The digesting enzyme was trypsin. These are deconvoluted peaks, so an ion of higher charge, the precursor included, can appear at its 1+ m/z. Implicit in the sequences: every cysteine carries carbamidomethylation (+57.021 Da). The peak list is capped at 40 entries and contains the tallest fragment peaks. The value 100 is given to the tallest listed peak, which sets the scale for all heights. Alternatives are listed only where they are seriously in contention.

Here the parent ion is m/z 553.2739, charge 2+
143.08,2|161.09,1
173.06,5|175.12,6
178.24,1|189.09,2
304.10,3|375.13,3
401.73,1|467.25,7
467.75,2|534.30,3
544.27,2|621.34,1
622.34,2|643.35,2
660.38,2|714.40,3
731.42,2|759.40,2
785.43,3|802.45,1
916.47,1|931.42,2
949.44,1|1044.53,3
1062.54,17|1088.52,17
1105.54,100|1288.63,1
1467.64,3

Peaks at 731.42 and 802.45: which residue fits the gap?
For a gap of 71.03, the match is alanine (A), with residue mass 71.04.

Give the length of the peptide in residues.
Number of residues: 9.

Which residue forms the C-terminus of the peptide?
R (arginine).

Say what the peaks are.
173.06,b(1)
175.12,y(1)
304.10,b(2)
375.13,b(3)
401.73,y(7)²⁺
467.25,y(8)²⁺
544.27,prec-H2O²⁺
643.35,y(5)-NH3
660.38,y(5)
714.40,y(6)-NH3
731.42,y(6)
785.43,y(7)-NH3
802.45,y(7)
916.47,y(8)-NH3
931.42,b(8)
1105.54,prec

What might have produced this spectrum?
[Carbamyl]-EMAASEIRR, probability 90%

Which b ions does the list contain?
b1, b2, b3 and b8.

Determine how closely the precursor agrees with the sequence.
The error is -1.2 ppm, given a calculated m/z of 553.2746.

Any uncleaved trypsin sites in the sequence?
Count: 1. Location: after R8.